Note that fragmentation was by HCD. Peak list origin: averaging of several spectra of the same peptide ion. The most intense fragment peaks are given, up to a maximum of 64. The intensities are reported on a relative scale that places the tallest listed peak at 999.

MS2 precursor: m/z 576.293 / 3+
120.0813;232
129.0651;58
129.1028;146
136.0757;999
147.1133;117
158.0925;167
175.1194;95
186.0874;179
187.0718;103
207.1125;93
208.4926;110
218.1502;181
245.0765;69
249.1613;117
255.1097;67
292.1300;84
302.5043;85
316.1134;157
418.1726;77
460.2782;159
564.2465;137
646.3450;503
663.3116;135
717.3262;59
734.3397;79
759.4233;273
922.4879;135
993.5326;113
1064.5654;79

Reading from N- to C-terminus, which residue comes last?
Lysine, i.e. K.

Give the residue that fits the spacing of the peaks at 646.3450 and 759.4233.
The gap is 113.0783, which matches leucine or isoleucine (L/I), residue mass 113.0841.

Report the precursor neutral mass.
First m/z − 1.00728, then × 3: 1725.857 Da.

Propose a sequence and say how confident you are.
NASYQVAAYLADEIAK
Estimated confidence: high, 99%
Other contenders: none close

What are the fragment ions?
y1-H2O (129.1028), immonium Y (136.0757), y1 (147.1133), a2 (158.0925), b2 (186.0874), internal AD (187.0718), y2 (218.1502), internal DE (245.0765), b3-H2O (255.1097), internal YQ (292.1300), internal ADE (316.1134), b4-H2O (418.1726), y4 (460.2782), b5 (564.2465), y6 (646.3450), b6 (663.3116), b7-NH3 (717.3262), b7 (734.3397), y7 (759.4233), y8 (922.4879), y9 (993.5326), y10 (1064.5654)

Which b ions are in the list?
b2, b5, b6 and b7.